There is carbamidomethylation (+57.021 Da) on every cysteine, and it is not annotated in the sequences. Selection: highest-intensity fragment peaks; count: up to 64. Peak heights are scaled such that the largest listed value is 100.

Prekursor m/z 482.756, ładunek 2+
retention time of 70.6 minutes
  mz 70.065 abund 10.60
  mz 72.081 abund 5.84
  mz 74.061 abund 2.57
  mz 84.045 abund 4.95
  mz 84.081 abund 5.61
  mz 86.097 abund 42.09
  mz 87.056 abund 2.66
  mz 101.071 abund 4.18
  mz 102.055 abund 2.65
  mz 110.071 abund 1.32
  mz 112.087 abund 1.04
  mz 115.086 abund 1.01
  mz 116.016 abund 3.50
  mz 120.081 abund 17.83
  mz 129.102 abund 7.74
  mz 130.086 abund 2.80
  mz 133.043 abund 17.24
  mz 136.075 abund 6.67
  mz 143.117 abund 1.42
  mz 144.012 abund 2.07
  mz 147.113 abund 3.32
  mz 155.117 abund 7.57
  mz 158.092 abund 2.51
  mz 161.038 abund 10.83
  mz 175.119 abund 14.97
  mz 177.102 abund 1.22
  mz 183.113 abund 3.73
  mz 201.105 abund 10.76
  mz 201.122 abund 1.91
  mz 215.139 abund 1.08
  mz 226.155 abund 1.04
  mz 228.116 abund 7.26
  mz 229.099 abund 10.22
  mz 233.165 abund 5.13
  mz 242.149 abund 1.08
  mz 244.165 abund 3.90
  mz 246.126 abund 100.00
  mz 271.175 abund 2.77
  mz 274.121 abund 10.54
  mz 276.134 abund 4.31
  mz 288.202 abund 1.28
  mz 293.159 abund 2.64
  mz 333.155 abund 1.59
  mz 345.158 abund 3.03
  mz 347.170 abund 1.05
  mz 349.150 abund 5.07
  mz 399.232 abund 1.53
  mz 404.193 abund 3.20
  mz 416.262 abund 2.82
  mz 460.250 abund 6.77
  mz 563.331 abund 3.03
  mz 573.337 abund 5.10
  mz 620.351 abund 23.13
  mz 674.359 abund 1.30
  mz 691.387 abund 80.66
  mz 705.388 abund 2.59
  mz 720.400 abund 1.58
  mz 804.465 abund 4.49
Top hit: CIAGFQLR
P(correct): 99%
Modified residues: only the fixed ones | Explained intensity: 70% | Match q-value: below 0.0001 | From protein: Synaptic vesicle membrane protein VAT-1,Synaptic vesicle membrane protein VAT-1 homolog-like,Synaptic vesicle membrane protein VAT-1 homolog (MEDL_63081, A0A8S3VCN7) | Species: Mytilus edulis | Residues the ladder does not order: none
Fragment matches: 84.05 (imm(Q-NH3)), 86.10 (imm(L/I)), 101.07 (imm(Q)), 112.09 (imm(R-NH3)), 120.08 (imm(F)), 133.04 (a1), 158.09 (y1-NH3), 175.12 (y1), 242.15 (int. QL), 246.13 (a2), 271.18 (y2-NH3), 274.12 (b2), 276.13 (int. FQ), 288.20 (y2), 333.16 (int. GFQ), 345.16 (b3), 399.23 (y3-NH3), 404.19 (int. AGFQ), 416.26 (y3), 563.33 (y4), 620.35 (y5), 674.36 (y6-NH3), 691.39 (y6), 804.47 (y7)

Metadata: The origin of the sample is Mytilus edulis. Sample conditions: material: digestive gland mitochondria; extract: phosphoprotein enrichment; treatment: normoxic control. Digestion: trypsin. Spectra were acquired on Q Exactive.